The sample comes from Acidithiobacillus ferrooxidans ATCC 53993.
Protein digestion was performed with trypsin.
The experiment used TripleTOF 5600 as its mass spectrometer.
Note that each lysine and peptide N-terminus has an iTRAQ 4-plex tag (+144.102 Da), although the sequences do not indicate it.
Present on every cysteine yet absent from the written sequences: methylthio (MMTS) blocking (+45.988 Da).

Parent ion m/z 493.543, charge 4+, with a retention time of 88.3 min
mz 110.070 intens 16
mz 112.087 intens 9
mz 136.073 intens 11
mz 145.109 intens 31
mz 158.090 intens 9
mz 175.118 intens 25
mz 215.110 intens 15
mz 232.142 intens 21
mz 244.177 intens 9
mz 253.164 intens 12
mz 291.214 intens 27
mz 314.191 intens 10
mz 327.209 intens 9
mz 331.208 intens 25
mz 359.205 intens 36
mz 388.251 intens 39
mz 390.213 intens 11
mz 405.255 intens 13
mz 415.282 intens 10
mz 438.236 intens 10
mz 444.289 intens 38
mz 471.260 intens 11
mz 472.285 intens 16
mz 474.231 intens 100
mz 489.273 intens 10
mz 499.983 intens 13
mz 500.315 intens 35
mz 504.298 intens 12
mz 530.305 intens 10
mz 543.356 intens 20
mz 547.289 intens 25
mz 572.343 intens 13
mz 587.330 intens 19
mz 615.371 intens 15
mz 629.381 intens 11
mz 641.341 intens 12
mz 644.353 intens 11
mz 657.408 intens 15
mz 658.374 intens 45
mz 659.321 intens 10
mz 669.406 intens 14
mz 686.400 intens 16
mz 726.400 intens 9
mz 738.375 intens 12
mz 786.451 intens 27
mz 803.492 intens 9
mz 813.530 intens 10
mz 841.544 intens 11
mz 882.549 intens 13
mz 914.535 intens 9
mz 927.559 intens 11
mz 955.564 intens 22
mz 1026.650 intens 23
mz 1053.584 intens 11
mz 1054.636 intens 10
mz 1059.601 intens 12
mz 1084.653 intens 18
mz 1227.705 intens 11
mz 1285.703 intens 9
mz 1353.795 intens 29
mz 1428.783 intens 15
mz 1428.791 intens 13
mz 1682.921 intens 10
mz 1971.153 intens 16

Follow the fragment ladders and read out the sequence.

For precursor m/z 493.543 and charge 4+: neutral mass 1970.143 Da.

Take water plus a proton (19.018) as the start and read the y series from the C-terminus:
y1 175.118: +156.100 = R
y2 232.142: +57.024 = G
y3 331.208: +99.066 = V
y4 444.289: +113.081 = L/I
y5 543.356: +99.067 = V
y6 657.408: +114.052 = N
y7 786.451: +129.043 = E
MH+ minus the last y ion: 1184.70 = a gap, left open

b series read N-terminus first; origin at a proton (1.007):
b1 244.177: +243.170 = V with the terminal +144.10
b2 359.205: +115.028 = D
b3 474.231: +115.026 = D
b? 1428.791: +954.560 = a gap, left open

The complement of y 786.451 lies 711.48 from b 474.231: a gap, left open

The steps fix VDD[711.48]ENVLVGR, where a mass stands for residues that they leave open. Each L may be isoleucine.

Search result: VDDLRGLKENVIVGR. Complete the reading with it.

711.48 Da is LRGLK[+144.1021], whose residues add up to 711.488.
Whole peptide: calculated 1970.152 Da, measured 1970.143.

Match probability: 0.99
Annotation: 112.087 = imm(R-NH3), 145.109 = tag ion, 158.090 = y1-NH3, 175.118 = y1, 215.110 = y2-NH3, 232.142 = y2, 244.177 = b1, 331.208 = y3, 359.205 = b2, 444.289 = y4, 474.231 = b3, 499.983 = y12+++, 543.356 = y5, 657.408 = y6, 726.400 = b5-NH3, 786.451 = y7, 1428.791 = b10, 1971.153 = precursor